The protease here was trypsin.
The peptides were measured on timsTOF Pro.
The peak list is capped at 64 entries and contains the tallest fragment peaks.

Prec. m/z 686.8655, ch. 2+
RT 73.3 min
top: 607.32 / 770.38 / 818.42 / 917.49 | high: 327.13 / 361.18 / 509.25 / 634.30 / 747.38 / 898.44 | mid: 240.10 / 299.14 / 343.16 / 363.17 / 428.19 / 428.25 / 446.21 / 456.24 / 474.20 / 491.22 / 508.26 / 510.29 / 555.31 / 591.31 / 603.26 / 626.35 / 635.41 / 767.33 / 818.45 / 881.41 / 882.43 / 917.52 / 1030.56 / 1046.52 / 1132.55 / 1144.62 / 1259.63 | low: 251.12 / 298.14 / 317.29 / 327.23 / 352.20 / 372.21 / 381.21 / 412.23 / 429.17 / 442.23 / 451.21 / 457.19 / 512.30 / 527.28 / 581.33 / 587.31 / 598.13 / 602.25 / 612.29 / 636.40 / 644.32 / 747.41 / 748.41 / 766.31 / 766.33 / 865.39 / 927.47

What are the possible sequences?
LDNLVAIMDVNR - high, 99%

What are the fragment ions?
y5 634.30; y6 747.38; y7 818.42; y8 917.49; y9 1030.56; y10 1144.62; y11 1259.63; b3 343.16; b4 456.24; b5 555.31; b6 626.35; a4 428.25; int. DNLV 442.23